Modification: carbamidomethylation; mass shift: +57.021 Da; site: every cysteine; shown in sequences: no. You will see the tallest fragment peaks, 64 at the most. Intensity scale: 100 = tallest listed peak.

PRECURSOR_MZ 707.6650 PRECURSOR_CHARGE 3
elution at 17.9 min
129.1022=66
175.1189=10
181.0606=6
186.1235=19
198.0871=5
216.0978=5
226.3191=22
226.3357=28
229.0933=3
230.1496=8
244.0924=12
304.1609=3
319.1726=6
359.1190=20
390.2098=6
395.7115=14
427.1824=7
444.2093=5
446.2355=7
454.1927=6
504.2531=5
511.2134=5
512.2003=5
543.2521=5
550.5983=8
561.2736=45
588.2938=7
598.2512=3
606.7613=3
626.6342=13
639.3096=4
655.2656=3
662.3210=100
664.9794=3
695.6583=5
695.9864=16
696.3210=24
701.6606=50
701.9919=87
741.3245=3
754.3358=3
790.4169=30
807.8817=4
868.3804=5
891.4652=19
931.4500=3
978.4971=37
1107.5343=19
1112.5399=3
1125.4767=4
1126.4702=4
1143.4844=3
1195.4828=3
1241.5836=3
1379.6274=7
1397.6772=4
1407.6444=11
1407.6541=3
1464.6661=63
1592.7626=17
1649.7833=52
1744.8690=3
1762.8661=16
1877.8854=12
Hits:
  QDDLGKGGNEESTKTGNAGSR (prob. 99%)
PTMs: none
Monoisotopic mass: 2119.9730 Da
Peaks accounted for:
175.1189  y1
319.1726  y3
390.2098  y4
504.2531  y5
561.2736  y6
662.3210  y7
790.4169  y8
395.7115  y8^2
891.4652  y9
446.2355  y9^2
978.4971  y10
1107.5343  y11
1407.6444  y14
1464.6661  y15
1592.7626  y16
1649.7833  y17
1762.8661  y18
588.2938  y18^3
1877.8854  y19
626.6342  y19^3
664.9794  y20^3
244.0924  b2
359.1190  b3
1143.4844  b11
1744.8690  y18-H2O
454.1927  b4-H2O
511.2134  b5-H2O
512.2003  b5-NH3
639.3096  b6-H2O
754.3358  b8-NH3
868.3804  b9-NH3
1125.4767  b11-H2O
1126.4702  b11-NH3
606.7613  b12-H2O^2
216.0978  a2
701.6606  parent-H2O^3
701.9919  parent-NH3^3
186.1235  internal-GK
229.0933  internal-GGN
230.1496  internal-TK

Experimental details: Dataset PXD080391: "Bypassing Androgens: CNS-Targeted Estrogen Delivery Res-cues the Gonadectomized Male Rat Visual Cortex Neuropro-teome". Material from Rattus norvegicus was analysed. The sample: strain: Brown Norway; material: visual cortex. The enzyme used for digestion was trypsin. MS/MS acquired on Orbitrap Exploris 480.